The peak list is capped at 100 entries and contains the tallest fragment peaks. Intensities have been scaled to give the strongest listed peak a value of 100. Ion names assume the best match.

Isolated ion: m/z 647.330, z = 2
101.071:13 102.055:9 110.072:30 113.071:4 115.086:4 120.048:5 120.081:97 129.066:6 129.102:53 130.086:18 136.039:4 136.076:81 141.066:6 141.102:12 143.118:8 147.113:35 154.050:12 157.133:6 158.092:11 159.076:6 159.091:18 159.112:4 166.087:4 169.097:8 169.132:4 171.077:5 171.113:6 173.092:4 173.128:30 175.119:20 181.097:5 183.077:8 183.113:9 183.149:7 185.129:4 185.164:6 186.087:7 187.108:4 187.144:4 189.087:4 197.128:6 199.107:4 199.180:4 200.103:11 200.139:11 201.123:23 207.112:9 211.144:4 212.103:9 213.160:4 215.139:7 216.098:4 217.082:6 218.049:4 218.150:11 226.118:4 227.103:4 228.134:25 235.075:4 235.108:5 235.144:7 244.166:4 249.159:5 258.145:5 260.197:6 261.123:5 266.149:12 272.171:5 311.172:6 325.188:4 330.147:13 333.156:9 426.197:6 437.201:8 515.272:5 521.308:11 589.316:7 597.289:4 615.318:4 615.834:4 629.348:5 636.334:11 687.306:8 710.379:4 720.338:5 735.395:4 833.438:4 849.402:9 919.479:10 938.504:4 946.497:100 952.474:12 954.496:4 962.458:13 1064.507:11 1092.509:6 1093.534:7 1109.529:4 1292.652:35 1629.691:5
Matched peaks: immonium F = 120.081, y1-H2O = 129.102, y1-NH3 = 130.086, y1 = 147.113, a2 = 173.128, b2-H2O = 183.113, b2 = 201.123, y2 = 260.197, internal-PNV = 311.172, b3-H2O = 330.147, internal-PNVD = 426.197, y4 = 521.308, y5 = 636.334, internal-PNVDFN = 687.306, y6 = 735.395, y8 = 946.497, y9 = 1093.534
Shortlist: {"ISM(+15.99)PNVDFNLK": 0.99}
Calculated monoisotopic mass: 1292.6435 Da; Backbone bonds with an ion: 7 of 10; Protein match: AHNAK nucleoprotein (ahnak, F1QZ50); Location: 5320-5330

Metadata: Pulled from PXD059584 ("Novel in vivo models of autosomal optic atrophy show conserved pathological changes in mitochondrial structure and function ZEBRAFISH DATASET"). The sample was sourced from Danio rerio. Experimental condition: material: larval heads. The protein sample was treated with trypsin for digestion. The peptides were measured on Q Exactive. Note that fragments of known charge are reported as if singly charged.